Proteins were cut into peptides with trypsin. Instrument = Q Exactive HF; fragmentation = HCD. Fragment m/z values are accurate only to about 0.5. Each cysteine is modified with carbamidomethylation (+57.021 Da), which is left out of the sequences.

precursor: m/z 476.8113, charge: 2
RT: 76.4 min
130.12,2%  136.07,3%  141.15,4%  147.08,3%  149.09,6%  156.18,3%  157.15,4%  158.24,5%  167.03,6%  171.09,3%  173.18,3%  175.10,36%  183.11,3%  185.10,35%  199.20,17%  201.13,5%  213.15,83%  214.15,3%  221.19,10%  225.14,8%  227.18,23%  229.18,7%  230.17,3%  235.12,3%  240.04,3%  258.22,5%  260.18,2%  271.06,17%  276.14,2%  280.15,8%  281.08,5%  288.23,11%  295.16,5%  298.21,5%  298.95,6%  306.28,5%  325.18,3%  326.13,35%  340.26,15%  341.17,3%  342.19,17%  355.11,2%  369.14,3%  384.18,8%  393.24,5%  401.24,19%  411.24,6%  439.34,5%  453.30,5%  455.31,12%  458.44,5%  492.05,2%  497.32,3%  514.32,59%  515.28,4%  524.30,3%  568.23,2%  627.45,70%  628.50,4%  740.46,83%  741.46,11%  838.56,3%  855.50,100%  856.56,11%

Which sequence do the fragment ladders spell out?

The precursor sits at m/z 476.8113 with charge 2+, so the neutral mass is 951.608 Da.

Stepping through the y ions from the C-terminus, beginning from water plus a proton (19.018):
y1 175.10: +156.08 = R
y2 288.23: +113.13 = L/I
y3 401.24: +113.01 = L/I
y4 514.32: +113.08 = L/I
y5 627.45: +113.13 = L/I
y6 740.46: +113.01 = L/I
y7 855.50: +115.04 = D
Delta (MH+ - last y): 97.12 = P

b ions: N-terminus first, starting mass one proton (1.007):
b2 213.15: +212.14 = a gap that fits D + P, or L/I + V (order open)
b3 326.13: +112.98 = L/I
b4 439.34: +113.21 = L/I

The matching sequence is PDLLLLLR, which has a calculated mass of 951.612 Da. Caveat: nothing in these steps tells L from I.

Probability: 99%
Fragment annotation: y(1)-H2O (157.15) | y(1) (175.10) | a(2) (185.10) | b(2) (213.15) | y(2)-NH3 (271.06) | y(2) (288.23) | a(3) (298.21) | b(3) (326.13) | y(3)-NH3 (384.18) | y(3) (401.24) | a(4) (411.24) | b(4) (439.34) | y(4)-NH3 (497.32) | y(4) (514.32) | y(4) M+1 (515.28) | a(5) (524.30) | y(5) (627.45) | y(5) M+1 (628.50) | y(6) (740.46) | y(6) M+1 (741.46) | y(7)-NH3 (838.56) | y(7) (855.50) | y(7) M+1 (856.56)